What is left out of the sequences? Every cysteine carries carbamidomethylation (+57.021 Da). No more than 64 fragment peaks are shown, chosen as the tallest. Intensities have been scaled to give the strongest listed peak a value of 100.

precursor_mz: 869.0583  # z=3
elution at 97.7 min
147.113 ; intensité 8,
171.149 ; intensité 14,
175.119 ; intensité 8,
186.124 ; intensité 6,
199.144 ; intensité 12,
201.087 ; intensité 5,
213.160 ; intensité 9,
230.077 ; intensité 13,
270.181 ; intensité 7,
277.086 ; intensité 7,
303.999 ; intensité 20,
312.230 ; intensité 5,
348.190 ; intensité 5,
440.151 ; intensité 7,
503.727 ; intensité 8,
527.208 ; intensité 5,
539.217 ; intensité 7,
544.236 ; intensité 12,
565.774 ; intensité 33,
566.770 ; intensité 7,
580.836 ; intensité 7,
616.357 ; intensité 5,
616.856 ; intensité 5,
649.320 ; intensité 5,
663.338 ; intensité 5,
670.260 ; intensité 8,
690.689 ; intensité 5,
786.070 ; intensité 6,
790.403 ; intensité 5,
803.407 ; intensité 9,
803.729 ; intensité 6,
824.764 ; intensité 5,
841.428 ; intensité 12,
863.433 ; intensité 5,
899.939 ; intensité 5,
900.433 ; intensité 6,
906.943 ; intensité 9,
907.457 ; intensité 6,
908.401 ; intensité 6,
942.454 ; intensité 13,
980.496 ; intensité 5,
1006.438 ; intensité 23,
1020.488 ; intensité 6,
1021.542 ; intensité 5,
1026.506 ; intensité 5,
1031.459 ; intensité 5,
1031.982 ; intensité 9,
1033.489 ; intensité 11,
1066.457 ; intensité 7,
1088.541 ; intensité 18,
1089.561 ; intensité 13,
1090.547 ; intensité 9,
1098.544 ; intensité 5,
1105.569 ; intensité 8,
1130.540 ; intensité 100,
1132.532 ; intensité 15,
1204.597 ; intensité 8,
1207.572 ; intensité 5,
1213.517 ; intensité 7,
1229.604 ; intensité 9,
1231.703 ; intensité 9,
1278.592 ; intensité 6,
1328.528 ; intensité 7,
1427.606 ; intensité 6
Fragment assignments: y_1 (175.119), y_6 (790.403), y_9 (1033.489), y_10 (1130.540), y_10++ (565.774), y_11 (1229.604), y_17++ (1031.459), b_2 (230.077), b_5 (544.236), b_5-NH3 (527.208)
First choice: DNSNLYM(ox)VMEYVPGGEMFSHLR
Conf.: 0.45
Competing matches: DNSNLYMVM(ox)EYVPGGEMFSHLR 0.40
Measured neutral mass: 2604.153 Da

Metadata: Sample organism: Bos taurus. Experimental condition: material: hypothalamic arcuate nucleus. Digestion protease: trypsin. Data were collected with HCD fragmentation on Q Exactive HF.